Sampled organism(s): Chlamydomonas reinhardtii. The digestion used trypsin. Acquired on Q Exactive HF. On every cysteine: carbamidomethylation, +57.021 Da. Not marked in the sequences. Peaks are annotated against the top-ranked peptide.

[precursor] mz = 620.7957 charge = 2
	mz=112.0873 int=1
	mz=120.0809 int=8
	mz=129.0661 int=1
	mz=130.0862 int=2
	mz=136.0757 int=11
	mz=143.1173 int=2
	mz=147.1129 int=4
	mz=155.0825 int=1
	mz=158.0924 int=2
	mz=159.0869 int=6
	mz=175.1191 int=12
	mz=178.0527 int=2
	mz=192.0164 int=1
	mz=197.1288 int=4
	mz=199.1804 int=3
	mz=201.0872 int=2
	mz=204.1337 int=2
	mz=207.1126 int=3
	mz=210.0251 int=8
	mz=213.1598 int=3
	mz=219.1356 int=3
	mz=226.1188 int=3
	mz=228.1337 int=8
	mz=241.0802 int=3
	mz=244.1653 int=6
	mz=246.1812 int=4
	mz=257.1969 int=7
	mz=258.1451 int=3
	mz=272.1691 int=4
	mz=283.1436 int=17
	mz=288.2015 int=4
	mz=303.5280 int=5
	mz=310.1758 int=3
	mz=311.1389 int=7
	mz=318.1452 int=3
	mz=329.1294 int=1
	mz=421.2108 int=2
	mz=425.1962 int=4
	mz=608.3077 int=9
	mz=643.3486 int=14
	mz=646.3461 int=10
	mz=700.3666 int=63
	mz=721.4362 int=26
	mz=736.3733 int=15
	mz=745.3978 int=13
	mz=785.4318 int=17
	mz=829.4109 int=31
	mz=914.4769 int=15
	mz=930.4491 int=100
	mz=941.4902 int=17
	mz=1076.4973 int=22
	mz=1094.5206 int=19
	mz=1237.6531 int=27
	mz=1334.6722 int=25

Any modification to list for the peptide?
None to report.

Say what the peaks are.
{"175.1191": "y1 +R", "288.2015": "y2 +L", "643.3486": "y5 +PEE", "700.3666": "y6 +G", "829.4109": "y7 +E", "930.4491": "y8 +T", "311.1389": "b2 +FY", "158.0924": "y1-NH3", "1076.4973": "y9-NH3", "283.1436": "a2", "155.0825": "int. GP", "112.0873": "R-NH3 immonium", "120.0809": "F immonium", "136.0757": "Y immonium"}

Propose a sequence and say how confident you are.
FYTEGPEELR (very strong)

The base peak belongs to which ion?
mz=930.4491; ion=y8; description=the last 8 residues (TEGPEELR), charge 1+

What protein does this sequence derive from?
Uncharacterized protein (CHLRE_16g662800v5, A0A2K3CTM4), residues 28 to 37.

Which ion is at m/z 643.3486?
The peak at m/z 643.3486 comes from y5, that is, the last 5 residues (PEELR), charge 1+.